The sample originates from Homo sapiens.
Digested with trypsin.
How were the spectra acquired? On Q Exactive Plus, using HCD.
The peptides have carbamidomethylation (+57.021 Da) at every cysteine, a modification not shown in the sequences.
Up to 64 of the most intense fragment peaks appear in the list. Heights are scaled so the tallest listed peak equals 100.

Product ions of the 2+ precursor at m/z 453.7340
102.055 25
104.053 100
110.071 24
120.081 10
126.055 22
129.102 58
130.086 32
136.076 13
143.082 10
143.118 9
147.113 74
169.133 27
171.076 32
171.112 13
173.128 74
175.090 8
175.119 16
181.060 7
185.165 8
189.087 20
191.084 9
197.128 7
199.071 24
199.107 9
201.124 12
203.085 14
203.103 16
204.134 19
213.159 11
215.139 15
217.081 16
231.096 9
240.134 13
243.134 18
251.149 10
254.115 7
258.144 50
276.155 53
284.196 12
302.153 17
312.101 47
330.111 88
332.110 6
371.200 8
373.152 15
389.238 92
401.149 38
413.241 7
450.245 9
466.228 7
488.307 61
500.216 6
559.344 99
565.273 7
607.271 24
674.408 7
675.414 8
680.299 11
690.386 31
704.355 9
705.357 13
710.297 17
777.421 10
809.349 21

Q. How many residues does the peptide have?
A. It contains 8 residues.

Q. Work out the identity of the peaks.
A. y1 = 147.113; y2 = 276.155; y3 = 389.238; y4 = 488.307; y5 = 559.344; y6 = 690.386; y7 = 777.421; b2 = 217.081; y1-H2O = 129.102; y1-NH3 = 130.086; y2-H2O = 258.144; b2-H2O = 199.071; b3-H2O = 330.111; b4-H2O = 401.149; b5-H2O = 500.216; a1 = 102.055; a2 = 189.087; internal-AV-CO = 143.118; internal-AV = 171.112; internal-MA-CO = 175.090; internal-VL-CO = 185.165; internal-MA = 203.085; internal-VL = 213.159; internal-LE-CO = 215.139; internal-LE = 243.134; internal-AVL = 284.196; internal-MAV = 302.153; internal-AVLE = 413.241; immonium M = 104.053

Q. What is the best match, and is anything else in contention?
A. ESMAVLEK (99%)

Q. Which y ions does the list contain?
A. y1, y2, y3, y4, y5, y6 and y7.

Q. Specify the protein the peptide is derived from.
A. Calcium-binding protein 39 (CAB39, Q9Y376), residues 21 to 28.

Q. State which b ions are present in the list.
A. b2.

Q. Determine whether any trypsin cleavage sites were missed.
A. Count: 0.